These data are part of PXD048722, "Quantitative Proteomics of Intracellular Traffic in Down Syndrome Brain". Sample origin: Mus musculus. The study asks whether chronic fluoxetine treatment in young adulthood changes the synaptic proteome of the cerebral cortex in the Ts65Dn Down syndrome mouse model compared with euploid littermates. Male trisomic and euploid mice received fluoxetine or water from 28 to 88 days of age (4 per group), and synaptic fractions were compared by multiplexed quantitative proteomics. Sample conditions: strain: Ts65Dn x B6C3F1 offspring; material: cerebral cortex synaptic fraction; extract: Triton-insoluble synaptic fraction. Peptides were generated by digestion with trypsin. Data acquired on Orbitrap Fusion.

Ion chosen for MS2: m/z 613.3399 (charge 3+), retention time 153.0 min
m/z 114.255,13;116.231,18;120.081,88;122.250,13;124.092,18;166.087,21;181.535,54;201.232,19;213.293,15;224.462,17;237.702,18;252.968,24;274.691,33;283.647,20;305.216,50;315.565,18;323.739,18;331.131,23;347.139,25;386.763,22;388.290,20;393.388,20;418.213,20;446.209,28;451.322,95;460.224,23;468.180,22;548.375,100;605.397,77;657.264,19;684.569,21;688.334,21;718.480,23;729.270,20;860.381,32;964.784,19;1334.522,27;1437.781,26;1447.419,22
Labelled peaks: {"451.322": "y1 +K[+304.2071]", "548.375": "y2 +P", "274.691": "y2^2", "605.397": "y3 +G", "718.480": "y4 +I", "446.209": "b5", "688.334": "b7 +LE", "860.381": "b9 +GD", "418.213": "a5", "347.139": "int(M[+15.9949]AGA)", "120.081": "immonium F", "305.216": "cleaved tag"}
Call: VM[+15.9949]AGALEGDLFIGPK[+304.2071] - tentative, 50%; or VM[+15.9949]AGALEGDIFIGPK[+304.2071] - tentative, 50%
Observed mass: 1836.998 Da